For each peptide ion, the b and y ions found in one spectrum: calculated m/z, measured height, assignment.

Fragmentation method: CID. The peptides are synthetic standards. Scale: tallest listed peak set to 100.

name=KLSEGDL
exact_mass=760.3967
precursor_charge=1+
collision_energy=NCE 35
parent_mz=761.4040
# Ion m/z	Int. (%)	label
633.309	15	y6+
630.309	100	b6+
520.225	33	y5+
515.282	6	b5+
458.261	19	b4+
433.193	3	y4+
329.218	8	b3+
304.150	5	y3+
247.129	3	y2+
242.186	4	b2+
END

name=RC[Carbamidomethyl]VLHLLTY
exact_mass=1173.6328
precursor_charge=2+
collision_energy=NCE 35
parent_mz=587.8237
# Ion m/z	Int. (%)	label
993.566	3	b8+
892.519	20	b7+
779.435	27	b6+
759.440	1	y6+
666.350	32	b5+
646.356	5	y5+
529.292	16	b4+
509.297	3	y4+
497.287	50	b8++
446.763	74	b7++
416.207	2	b3+
396.213	4	y3+
390.221	100	b6++
333.679	53	b5++
283.129	14	y2+
265.149	2	b4++
182.081	3	y1+
END

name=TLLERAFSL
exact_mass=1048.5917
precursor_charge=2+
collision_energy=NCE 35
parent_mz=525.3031
# Ion m/z	Int. (%)	label
918.504	14	b8+
835.467	100	y7+
831.472	57	b7+
722.383	25	y6+
684.404	13	b6+
613.367	6	b5+
593.341	9	y5+
474.779	3	y8++
459.756	22	b8++
457.266	4	b4+
437.239	4	y4+
418.237	20	y7++
416.240	2	b7++
366.202	8	y3+
328.223	9	b3+
219.134	30	y2+
215.139	34	b2+
END

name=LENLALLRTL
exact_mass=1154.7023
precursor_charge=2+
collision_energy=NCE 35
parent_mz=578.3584
# Ion m/z	Int. (%)	label
923.567	45	b8+
913.583	27	y8+
767.466	18	b7+
686.456	36	y6+
654.382	27	b6+
615.419	36	y5+
541.298	73	b5+
521.816	9	y9++
512.811	45	b9++
502.335	100	y4+
470.261	18	b4+
462.287	18	b8++
389.251	45	y3+
357.177	9	b3+
233.150	18	y2+
END

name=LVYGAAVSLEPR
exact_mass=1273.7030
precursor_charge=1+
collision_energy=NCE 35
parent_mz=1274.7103
# Ion m/z	Int. (%)	label
1161.626	41	y11+
1100.599	5	b11+
1062.558	52	y10+
1003.546	68	b10+
899.495	64	y9+
874.503	24	b9+
842.473	44	y8+
771.436	37	y7+
761.419	21	b8+
700.399	45	y6+
674.387	43	b7+
601.330	52	y5+
575.319	100	b6+
514.298	19	y4+
504.282	33	b5+
433.245	9	b4+
401.214	19	y3+
END

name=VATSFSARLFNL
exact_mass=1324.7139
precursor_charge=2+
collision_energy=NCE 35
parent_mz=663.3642
# Ion m/z	Int. (%)	label
1155.616	15	y10+
1080.584	61	b10+
1054.568	18	y9+
967.536	51	y8+
933.515	34	b9+
820.431	100	b8+
733.436	38	y6+
613.830	48	y11++
597.817	92	b11++
593.293	21	b6+
578.311	51	y10++
540.795	13	b10++
527.788	15	y9++
506.261	23	b5+
484.272	8	y8++
467.261	2	b9++
410.719	5	b8++
393.213	11	y3+
359.193	7	b4+
272.160	7	b3+
246.145	18	y2+
END

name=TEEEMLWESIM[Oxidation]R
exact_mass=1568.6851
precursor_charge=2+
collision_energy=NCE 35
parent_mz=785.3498
# Ion m/z	Int. (%)	label
1395.581	6	b11+
1339.602	9	y10+
1248.545	3	b10+
1210.559	7	y9+
1135.461	8	b9+
1081.517	16	y8+
1048.429	30	b8+
950.476	36	y7+
919.387	26	b7+
837.392	100	y6+
734.826	10	y11++
733.307	36	b6+
670.305	12	y10++
651.313	59	y5+
620.223	11	b5+
541.262	1	y8++
522.270	53	y4+
489.183	6	b4+
475.742	2	y7++
435.238	10	y3+
360.140	4	b3+
322.154	7	y2+
231.098	2	b2+
END

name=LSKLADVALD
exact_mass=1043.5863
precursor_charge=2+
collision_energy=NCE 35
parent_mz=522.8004
# Ion m/z	Int. (%)	label
931.509	3	y9+
911.556	8	b9+
844.477	4	y8+
798.472	35	b8+
727.435	21	b7+
716.383	14	y7+
628.366	9	b6+
603.298	4	y6+
532.261	4	y5+
513.340	73	b5+
466.258	15	y9++
456.282	100	b9++
442.302	26	b4+
422.742	7	y8++
417.234	6	y4+
399.740	12	b8++
364.221	2	b7++
329.218	6	b3+
318.166	7	y3+
314.687	1	b6++
247.129	10	y2+
201.123	2	b2+
END